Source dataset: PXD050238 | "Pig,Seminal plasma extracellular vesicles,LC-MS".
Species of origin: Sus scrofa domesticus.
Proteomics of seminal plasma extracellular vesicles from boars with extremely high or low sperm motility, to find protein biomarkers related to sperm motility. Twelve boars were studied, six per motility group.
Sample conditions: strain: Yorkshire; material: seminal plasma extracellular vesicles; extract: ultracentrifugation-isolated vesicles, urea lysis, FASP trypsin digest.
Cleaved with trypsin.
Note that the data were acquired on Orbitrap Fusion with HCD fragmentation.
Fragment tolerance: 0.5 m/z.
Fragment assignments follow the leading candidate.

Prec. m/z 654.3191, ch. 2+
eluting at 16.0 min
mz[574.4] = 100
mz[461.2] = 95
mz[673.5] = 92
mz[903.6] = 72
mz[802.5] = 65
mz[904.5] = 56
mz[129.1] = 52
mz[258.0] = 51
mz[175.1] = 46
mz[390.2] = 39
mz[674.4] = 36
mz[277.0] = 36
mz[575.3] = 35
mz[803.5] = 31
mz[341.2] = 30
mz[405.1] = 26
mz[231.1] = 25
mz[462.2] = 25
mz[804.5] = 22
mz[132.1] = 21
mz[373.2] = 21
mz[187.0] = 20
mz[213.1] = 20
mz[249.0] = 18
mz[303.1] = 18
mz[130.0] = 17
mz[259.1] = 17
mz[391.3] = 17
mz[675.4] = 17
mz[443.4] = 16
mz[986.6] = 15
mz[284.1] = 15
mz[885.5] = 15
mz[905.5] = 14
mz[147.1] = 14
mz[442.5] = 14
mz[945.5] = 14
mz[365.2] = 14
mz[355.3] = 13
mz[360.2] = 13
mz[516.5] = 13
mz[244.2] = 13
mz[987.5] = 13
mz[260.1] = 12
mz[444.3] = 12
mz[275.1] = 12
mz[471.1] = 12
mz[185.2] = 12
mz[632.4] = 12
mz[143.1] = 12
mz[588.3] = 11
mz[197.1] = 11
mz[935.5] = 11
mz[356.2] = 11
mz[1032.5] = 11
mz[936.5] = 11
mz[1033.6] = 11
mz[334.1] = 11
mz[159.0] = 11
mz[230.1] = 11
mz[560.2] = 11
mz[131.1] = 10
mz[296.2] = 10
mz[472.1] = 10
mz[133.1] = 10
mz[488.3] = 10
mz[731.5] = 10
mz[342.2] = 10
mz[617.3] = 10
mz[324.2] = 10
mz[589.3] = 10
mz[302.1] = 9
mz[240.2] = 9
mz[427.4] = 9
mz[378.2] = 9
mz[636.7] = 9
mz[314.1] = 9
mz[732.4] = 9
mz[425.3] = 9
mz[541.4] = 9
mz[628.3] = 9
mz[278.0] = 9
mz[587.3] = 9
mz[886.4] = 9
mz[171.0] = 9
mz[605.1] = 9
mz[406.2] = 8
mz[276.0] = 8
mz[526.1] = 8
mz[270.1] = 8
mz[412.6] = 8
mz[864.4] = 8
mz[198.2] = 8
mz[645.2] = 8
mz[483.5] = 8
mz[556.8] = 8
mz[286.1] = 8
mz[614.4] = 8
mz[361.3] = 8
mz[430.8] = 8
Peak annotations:
129.1  b2
175.1  y1
230.1  a3
240.2  b3-H2O
258.0  b3
286.1  y2-NH3
303.1  y2
373.2  y3-NH3
390.2  y3
405.1  b4
406.2  b4 M+1
461.2  y4
462.2  y4 M+1
488.3  b5-H2O
574.4  y5
575.3  y5 M+1
645.2  prec-H2O++
673.5  y6
674.4  y6 M+1
802.5  y7
803.5  y7 M+1
903.6  y8
1032.5  y9-H2O
Putative peptide: AGEM[Oxidation]TEVLASQR (prob. 99%)
Elemental formula: C52H90N16O21S; Monoisotopic mass: 1306.6187 Da; Mass error: +3.8 ppm; Bond coverage: 10 of 11; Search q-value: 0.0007; Taxon: Sus scrofa; Observed mass: 1306.624 Da; Stretches of unproven order: A1-G2